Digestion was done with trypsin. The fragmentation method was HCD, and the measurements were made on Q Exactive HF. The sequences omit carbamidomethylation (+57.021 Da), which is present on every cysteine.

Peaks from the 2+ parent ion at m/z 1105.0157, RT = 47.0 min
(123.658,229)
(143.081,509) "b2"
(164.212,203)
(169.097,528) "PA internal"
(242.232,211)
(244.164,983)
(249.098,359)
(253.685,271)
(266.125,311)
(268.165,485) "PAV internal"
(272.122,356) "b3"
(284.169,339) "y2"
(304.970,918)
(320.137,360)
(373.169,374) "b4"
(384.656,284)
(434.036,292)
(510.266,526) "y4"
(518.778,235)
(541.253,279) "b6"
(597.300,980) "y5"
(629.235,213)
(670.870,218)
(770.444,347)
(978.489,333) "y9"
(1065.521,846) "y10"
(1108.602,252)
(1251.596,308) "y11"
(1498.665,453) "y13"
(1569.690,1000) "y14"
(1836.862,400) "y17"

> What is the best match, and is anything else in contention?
{"AAETPAVASCWSGPQVSPEHK": "99%"}

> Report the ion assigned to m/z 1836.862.
What appears at m/z 1836.862 is y17, namely the last 17 residues (PAVASCWSGPQVSPEHK), charge 1+.